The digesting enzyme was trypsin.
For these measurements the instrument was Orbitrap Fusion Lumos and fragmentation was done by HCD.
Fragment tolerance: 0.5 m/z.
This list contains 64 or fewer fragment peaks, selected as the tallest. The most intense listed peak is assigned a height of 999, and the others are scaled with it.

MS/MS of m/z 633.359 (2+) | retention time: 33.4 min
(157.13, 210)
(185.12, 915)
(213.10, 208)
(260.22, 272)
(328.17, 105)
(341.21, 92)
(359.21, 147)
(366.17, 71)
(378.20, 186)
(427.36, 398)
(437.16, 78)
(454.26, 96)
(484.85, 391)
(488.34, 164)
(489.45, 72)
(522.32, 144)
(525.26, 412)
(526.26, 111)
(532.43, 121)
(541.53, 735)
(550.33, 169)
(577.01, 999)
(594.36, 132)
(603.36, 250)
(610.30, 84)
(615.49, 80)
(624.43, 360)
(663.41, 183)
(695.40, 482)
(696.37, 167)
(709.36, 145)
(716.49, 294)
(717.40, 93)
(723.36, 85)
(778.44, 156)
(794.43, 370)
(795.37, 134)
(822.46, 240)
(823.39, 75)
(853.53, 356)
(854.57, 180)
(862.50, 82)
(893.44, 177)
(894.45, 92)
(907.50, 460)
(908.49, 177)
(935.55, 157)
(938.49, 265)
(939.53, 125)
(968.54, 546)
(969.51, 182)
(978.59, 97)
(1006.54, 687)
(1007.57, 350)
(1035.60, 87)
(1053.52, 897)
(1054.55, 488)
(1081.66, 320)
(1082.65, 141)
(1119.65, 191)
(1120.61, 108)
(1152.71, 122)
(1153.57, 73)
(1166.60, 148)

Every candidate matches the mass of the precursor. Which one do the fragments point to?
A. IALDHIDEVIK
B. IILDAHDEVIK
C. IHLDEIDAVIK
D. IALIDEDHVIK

A fits best.

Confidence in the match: 0.99
Peak labels: y(2) (260.22); y(3) (359.21); y(4) (488.34); y(5) (603.36); y(6) (716.49); y(7) (853.53); y(7)++ (427.36); y(8) (968.54); y(8)++ (484.85); y(9) (1081.66); y(9)++ (541.53); y(10) (1152.71); y(10)++ (577.01); b(2) (185.12); b(5) (550.33); b(6) (663.41); b(7) (778.44); b(8) (907.50); b(8)++ (454.26); b(9) (1006.54); b(10) (1119.65); y(3)-H2O (341.21); a(2) (157.13); a(5) (522.32); a(9) (978.59); p-H2O++ (624.43); y(4) isotope (489.45); y(6) isotope (717.40); y(7) isotope (854.57); b(8) isotope (908.49); y(8) isotope (969.51); b(9) isotope (1007.57); y(9) isotope (1082.65); b(10) isotope (1120.61); y(10) isotope (1153.57)